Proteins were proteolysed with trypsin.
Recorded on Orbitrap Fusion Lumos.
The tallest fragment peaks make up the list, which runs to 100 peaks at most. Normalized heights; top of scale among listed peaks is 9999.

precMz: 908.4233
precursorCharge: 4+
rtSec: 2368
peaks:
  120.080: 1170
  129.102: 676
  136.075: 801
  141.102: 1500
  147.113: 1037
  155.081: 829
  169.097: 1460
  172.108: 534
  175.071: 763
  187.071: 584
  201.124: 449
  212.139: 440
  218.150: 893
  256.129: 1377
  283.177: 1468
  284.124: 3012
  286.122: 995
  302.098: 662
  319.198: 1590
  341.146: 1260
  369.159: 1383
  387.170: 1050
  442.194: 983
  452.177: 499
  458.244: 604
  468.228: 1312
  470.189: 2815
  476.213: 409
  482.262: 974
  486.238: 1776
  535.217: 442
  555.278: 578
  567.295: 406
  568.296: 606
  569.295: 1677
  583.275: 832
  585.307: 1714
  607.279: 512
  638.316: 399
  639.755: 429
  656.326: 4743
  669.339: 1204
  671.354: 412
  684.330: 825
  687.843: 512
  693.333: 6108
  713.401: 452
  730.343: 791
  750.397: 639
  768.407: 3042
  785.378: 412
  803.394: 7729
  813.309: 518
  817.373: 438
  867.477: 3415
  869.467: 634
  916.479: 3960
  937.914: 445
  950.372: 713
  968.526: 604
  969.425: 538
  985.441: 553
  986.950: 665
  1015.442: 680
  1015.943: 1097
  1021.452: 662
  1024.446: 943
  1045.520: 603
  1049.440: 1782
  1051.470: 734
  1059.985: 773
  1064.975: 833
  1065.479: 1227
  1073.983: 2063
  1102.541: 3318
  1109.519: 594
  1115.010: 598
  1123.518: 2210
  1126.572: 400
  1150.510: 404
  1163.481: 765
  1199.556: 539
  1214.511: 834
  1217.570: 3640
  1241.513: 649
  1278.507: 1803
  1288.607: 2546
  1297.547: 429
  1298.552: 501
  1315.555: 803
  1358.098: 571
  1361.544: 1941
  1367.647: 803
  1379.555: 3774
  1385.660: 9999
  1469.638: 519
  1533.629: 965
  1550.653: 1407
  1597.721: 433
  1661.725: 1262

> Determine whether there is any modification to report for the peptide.
Yes. Modification list: oxidation on M5.

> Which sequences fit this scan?
SSVNM(ox)YDHVNDTPGKPGMTVVPADGELFSSYTAK, 99%

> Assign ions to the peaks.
[(147.113, "y1"), (218.150, "y2"), (319.198, "y3"), (482.262, "y4"), (569.295, "y5"), (656.326, "y6"), (803.394, "y7"), (916.479, "y8"), (1045.520, "y9"), (1102.541, "y10"), (1217.570, "y11"), (1288.607, "y12"), (1385.660, "y13"), (693.333, "y13++"), (1126.572, "y22++"), (175.071, "b2"), (535.217, "b5"), (813.309, "b7"), (950.372, "b8"), (1049.440, "b9"), (1163.481, "b10"), (1278.507, "b11"), (639.755, "b11++"), (1379.555, "b12"), (1533.629, "b14"), (1661.725, "b15"), (1024.446, "b19++"), (1073.983, "b20++"), (1123.518, "b21++"), (1358.098, "b26++"), (129.102, "y1-H2O"), (201.124, "y2-NH3"), (638.316, "y6-H2O"), (785.378, "y7-H2O"), (1199.556, "y11-H2O"), (1367.647, "y13-H2O"), (684.330, "y13-H2O++"), (256.129, "b3-H2O"), (985.441, "b9-CH4SO"), (1214.511, "b11-CH4SO"), (1315.555, "b12-CH4SO"), (1361.544, "b12-H2O"), (1469.638, "b14-CH4SO"), (1597.721, "b15-CH4SO"), (1015.442, "b19-H2O++"), (1015.943, "b19-NH3++"), (1064.975, "b20-H2O++"), (1115.010, "b21-NH3++"), (141.102, "PA-CO internal"), (155.081, "PG internal"), (169.097, "PA internal"), (187.071, "AD internal"), (283.177, "PGK internal"), (284.124, "PAD internal"), (286.122, "PGM internal"), (302.098, "DGE internal"), (341.146, "PADG internal"), (387.170, "PGMT internal"), (470.189, "PADGE internal"), (486.238, "PGMTV internal"), (568.296, "PGKPGM internal"), (583.275, "PADGEL internal"), (585.307, "PGMTVV internal"), (120.080, "imm F"), (136.075, "imm Y"), (1065.479, "b20-H2O++ M+1")]